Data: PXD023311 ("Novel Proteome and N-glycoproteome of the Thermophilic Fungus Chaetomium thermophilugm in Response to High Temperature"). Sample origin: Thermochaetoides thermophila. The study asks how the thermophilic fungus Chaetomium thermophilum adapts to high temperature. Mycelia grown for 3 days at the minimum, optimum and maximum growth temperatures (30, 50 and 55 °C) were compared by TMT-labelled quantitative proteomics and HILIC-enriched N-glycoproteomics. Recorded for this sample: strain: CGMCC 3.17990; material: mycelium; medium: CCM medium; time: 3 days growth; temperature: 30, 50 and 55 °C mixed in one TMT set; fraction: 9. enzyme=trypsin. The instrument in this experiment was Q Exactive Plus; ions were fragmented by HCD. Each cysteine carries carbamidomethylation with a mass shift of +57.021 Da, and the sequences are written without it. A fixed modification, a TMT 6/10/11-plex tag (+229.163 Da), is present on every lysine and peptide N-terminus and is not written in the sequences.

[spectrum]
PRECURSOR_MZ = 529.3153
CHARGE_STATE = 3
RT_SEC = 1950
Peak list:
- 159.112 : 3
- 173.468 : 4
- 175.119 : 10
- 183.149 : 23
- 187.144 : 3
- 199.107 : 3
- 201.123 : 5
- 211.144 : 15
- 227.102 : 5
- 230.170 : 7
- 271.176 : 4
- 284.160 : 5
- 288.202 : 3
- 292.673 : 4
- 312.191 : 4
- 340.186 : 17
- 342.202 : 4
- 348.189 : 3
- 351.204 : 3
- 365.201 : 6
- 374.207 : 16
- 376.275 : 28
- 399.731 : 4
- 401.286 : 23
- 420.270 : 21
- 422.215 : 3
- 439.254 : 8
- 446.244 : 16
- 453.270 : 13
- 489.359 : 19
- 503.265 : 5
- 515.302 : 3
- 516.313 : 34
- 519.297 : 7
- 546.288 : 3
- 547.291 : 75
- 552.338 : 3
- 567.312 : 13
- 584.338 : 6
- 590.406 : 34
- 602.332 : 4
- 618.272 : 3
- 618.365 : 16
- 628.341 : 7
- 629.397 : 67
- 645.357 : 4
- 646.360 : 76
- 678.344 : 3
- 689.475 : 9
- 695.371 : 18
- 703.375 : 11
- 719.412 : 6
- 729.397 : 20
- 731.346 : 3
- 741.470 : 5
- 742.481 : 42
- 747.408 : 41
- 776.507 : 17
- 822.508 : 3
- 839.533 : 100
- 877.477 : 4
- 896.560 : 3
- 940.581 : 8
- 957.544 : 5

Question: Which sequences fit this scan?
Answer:
  SETVTPLIDILR, probability 99%

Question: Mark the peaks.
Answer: 175.119 [y1], 288.202 [y2], 401.286 [y3], 516.313 [y4], 629.397 [y5], 742.481 [y6], 839.533 [y7], 420.270 [y7²⁺], 940.581 [y8], 446.244 [b2], 547.291 [b3], 646.360 [b4], 747.408 [b5], 957.544 [b7], 271.176 [y2-NH3], 822.508 [y7-NH3], 729.397 [b5-H2O], 519.297 [a3], 618.365 [a4], 719.412 [a5], 183.149 [internal PL-CO], 199.107 [internal TP], 201.123 [internal TV], 211.144 [internal PL], 312.191 [internal TPL], 342.202 [internal LID], 439.254 [internal PLID], 552.338 [internal PLIDI], 230.170 [cleaved tag]

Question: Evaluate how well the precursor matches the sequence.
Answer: The error is -3.1 ppm, given a calculated m/z of 529.3169.

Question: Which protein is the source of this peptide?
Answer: Acylphosphatase-like domain-containing protein (CTHT_0009720, G0S0E4, Chaetomium thermophilum), residues 202 to 213.

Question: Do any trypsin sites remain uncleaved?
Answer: No site was missed.